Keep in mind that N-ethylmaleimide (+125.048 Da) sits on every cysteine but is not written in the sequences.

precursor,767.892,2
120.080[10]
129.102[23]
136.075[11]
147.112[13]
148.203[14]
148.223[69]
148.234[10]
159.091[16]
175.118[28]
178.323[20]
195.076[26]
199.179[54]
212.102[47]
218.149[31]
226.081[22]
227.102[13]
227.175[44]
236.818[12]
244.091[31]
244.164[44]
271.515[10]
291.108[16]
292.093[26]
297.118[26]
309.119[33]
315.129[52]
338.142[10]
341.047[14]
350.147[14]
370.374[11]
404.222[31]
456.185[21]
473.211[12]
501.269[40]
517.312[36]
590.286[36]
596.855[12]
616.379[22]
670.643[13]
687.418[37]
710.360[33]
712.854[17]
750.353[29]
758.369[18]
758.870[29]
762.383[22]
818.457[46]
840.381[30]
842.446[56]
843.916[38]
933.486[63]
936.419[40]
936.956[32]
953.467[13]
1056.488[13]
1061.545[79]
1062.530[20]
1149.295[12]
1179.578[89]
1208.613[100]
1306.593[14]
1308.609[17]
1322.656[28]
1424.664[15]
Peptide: LIEPEIFNGYDPK (prob. 0.99)
Mods: none; Calculated mass: 1533.7715 Da; Intensity explained: 21%; Bond coverage: 6 of 12; Measured neutral mass: 1533.769 Da; Order not shown by the fragments: P4-E5, F7-D11
Annotated peaks:
ion	m/z
y10	1179.578
a2	199.179
y2	244.164
b2	227.175
y10^2	590.286
y7	840.381
y1-H2O	129.102
y11	1308.609
y1	147.112
y8	953.467
imm Y	136.075
imm F	120.080

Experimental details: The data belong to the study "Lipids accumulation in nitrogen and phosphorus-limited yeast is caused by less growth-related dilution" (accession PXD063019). Species in the dataset: Yarrowia lipolytica and Rhodotorula toruloides. Conditions of this sample: strain: IFO0880; material: cells; method: label-free data-dependent acquisition, Orbitrap Fusion Lumos. Digestion enzyme: trypsin. MS/MS fragmentation: HCD.